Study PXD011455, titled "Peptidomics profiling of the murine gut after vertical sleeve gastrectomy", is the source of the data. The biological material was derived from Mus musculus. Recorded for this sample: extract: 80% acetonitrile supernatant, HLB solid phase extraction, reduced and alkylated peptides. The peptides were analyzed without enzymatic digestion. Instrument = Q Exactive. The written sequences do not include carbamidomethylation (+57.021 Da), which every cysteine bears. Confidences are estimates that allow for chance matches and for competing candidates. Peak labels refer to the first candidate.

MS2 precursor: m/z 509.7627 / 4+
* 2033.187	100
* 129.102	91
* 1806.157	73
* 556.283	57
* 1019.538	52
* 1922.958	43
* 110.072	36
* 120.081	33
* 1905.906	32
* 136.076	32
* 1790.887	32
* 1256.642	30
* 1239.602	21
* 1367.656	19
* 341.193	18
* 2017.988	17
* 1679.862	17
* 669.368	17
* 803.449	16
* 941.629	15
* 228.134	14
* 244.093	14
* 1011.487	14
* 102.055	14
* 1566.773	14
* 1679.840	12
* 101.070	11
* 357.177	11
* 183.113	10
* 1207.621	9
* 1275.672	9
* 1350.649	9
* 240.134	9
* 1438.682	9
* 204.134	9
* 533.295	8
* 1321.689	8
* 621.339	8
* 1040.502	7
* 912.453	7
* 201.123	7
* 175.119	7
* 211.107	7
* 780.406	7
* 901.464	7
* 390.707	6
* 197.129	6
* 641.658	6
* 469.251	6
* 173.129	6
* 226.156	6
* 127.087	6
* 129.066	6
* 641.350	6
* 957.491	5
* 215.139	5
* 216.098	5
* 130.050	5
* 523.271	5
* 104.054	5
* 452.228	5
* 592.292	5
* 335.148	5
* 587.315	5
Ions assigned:
204.134: y2
341.193: y3
469.251: y4
556.283: y5
669.368: y6
912.453: y8
1040.502: y9
1438.682: y12
1566.773: y13
1679.862: y14
1922.958: y16
641.658: y16+++
228.134: b2
357.177: b3
1239.602: b10
523.271: b13+++
129.102: y1-H2O
452.228: y4-NH3
780.406: y7-NH3
390.707: y7-NH3++
1790.887: y15-H2O
1905.906: y16-NH3
211.107: b2-NH3
1350.649: b11-NH3
173.129: internal IS-CO
183.113: internal IS-H2O
201.123: internal IS
216.098: internal SQ
244.093: internal NE
101.070: Imm-Q
102.055: Imm-E
110.072: Imm-H
120.081: Imm-F
Best candidate: LNEIKNHFQDQISQHGK (prob. 99%)
Elemental formula: C88H138N28O28
Precursor mass error: -0.9 ppm
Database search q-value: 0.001
Residues the ladder does not order: N6-F8, G16-K17